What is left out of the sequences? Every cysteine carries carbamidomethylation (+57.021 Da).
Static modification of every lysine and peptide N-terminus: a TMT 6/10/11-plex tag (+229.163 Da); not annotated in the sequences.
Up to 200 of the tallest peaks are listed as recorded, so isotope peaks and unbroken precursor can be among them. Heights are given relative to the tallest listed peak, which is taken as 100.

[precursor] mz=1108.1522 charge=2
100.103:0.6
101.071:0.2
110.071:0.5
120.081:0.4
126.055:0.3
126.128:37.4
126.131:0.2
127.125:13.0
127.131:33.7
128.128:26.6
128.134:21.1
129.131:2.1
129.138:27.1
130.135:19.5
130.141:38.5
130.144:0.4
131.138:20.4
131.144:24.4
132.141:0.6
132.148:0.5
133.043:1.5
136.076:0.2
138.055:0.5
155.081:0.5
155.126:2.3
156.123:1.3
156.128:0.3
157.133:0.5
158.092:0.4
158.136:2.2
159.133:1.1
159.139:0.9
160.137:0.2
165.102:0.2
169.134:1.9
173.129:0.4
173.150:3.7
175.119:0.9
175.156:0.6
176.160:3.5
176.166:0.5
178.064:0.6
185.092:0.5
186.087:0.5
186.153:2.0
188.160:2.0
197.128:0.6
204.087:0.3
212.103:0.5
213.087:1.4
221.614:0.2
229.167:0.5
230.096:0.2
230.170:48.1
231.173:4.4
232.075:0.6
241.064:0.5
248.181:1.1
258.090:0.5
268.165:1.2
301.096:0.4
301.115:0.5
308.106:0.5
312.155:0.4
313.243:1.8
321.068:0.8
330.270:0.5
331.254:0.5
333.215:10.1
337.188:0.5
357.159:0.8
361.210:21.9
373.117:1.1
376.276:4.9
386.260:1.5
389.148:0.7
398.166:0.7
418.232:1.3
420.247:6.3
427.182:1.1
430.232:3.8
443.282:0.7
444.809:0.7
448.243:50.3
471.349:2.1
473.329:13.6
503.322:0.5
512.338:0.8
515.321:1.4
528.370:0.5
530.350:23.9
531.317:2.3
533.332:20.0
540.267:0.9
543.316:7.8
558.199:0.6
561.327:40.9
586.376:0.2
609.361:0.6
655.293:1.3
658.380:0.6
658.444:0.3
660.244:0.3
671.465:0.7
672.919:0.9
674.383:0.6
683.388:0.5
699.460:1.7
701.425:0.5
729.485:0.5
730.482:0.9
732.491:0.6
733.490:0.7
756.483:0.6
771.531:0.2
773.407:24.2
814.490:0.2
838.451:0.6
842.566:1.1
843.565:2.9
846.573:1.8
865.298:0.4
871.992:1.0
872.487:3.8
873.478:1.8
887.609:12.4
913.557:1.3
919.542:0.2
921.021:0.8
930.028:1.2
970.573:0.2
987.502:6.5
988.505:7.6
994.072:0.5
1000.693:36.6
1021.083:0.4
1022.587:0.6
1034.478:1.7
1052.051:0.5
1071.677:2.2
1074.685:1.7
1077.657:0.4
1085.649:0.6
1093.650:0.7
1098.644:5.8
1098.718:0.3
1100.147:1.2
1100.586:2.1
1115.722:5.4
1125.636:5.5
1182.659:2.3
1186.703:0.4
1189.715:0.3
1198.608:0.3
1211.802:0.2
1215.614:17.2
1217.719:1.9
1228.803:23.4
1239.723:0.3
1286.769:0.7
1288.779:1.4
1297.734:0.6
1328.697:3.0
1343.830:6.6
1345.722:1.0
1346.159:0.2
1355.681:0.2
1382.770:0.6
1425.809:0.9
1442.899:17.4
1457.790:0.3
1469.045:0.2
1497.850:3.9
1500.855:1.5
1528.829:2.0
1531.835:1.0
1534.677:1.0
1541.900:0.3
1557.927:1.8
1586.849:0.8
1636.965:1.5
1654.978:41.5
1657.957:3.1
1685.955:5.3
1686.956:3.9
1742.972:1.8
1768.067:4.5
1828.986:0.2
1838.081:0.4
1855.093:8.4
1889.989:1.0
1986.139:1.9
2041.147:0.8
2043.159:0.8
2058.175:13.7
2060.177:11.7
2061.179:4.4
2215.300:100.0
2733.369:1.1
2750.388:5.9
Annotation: reporter ion (126.128); reporter ion (126.131); reporter ion (127.125); reporter ion (127.131); reporter ion (128.128); reporter ion (128.134); reporter ion (129.131); reporter ion (129.138); reporter ion (130.135); reporter ion (130.141); reporter ion (130.144); reporter ion (131.138); reporter ion (131.144); reporter ion isotope (132.141); reporter ion isotope (132.148); internal GP (155.081); internal PD-CO (185.092); internal PD (213.087); tag ion (230.170); tag ion isotope (231.173); internal PDV (312.155); a1 (333.215); b1 (361.210); y1 (376.276); a2 (420.247); internal PDVD (427.182); b2-H2O (430.232); b2 (448.243); internal LK (471.349); y2 (473.329); y3-H2O (512.338); internal LKG (528.370); y3 (530.350); a3 (533.332); internal PDVDL (540.267); b3-H2O (543.316); b3 (561.327); internal DLK (586.376); internal PDVDLD (655.293); b4 (658.380); internal LDLK (699.460); b5 (773.407); b12 2+ (871.992); y4 (887.609); y13-NH3 2+ (919.542); b7 (987.502); b7 isotope (988.505); y5 (1000.693); b8 (1100.586); y6 (1115.722); b9 (1215.614); y7 (1228.803); b10 (1328.697); y8 (1343.830); y9 (1442.899); y10 (1557.927); y11-H2O (1636.965); y11 (1654.978); a11 (1657.957); b11 (1685.955); b11 isotope (1686.956); b12 (1742.972); y12 (1768.067); y13-NH3 (1838.081); y13 (1855.093); p (2215.300)
Proposed sequence: MSLPDVDLDLKGPK, probability 0.99
Mods: only the fixed ones
Formula: C91[13C]12H174N19[15N]3O28S
Backbone bonds with an ion: 13 of 13
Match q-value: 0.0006
Protein: Neuroblast differentiation-associated protein AHNAK (AHNAK, Q09666)
Measured neutral mass: 2214.290 Da
Order not shown by the fragments: none

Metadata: Sample species: Homo sapiens. The sample: material: esophageal biopsy; multiplexed: Barrett's esophagus, paired adjacent normal and non-Barrett's control biopsies. The protease here was trypsin. The mass spectrometer used for acquisition was Q Exactive HF-X. Fragments with a clear isotope pattern were recalculated as singly charged ions.